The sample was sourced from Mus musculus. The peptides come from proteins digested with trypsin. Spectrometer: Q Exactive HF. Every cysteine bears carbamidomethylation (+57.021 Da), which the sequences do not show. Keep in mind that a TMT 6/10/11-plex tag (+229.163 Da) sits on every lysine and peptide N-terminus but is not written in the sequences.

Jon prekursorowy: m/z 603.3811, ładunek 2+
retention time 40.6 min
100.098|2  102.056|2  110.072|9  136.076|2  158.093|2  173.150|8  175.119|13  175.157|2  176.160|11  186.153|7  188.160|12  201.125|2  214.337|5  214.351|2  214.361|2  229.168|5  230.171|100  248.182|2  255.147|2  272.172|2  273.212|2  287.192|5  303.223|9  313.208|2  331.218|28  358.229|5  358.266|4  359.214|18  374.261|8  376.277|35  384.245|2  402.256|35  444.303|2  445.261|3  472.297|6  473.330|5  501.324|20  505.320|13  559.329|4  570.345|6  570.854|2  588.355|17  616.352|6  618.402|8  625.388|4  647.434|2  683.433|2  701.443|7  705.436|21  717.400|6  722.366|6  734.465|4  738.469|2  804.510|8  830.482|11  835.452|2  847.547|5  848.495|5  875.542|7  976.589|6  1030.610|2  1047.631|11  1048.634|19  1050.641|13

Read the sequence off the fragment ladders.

Taking the precursor at m/z 603.3811 with its charge of 2+, we get a neutral mass of 1204.748 Da.

From a start of water plus a proton (19.018), the y ions read from the C-terminal end:
y1 376.277: +357.259 = K(+229.16)
y2 505.320: +129.043 = E
y3 618.402: +113.082 = L/I
y4 705.436: +87.034 = S
y5 804.510: +99.074 = V
y6 875.542: +71.032 = A
From the last y ion up to MH+: 330.21 = T with the terminal +229.16

In the b series, reading runs from the N-terminus and begins at a proton (1.007):
b1 331.218: +330.211 = T with the terminal +229.16
b2 402.256: +71.038 = A
b3 501.324: +99.068 = V
b4 588.355: +87.031 = S
b5 701.443: +113.088 = L/I
b6 830.482: +129.039 = E
From: last b ion; to: whole peptide (MH+ - H2O); difference: 357.26 = K(+229.16)

The peptide assignment is TAVSLEK, for which the calculated mass is 1204.743 Da. Note that the steps do not separate L from I.

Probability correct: 99%
Identified fragments: 102.06 = Imm-E; 201.13 = internal SL; 230.17 = intact tag; 303.22 = a1; 331.22 = b1; 358.27 = y1-H2O; 374.26 = a2; 376.28 = y1; 384.25 = b2-H2O; 402.26 = b2; 473.33 = a3; 501.32 = b3; 505.32 = y2; 570.35 = b4-H2O; 588.36 = b4; 618.40 = y3; 683.43 = b5-H2O; 701.44 = b5; 705.44 = y4; 804.51 = y5; 830.48 = b6; 875.54 = y6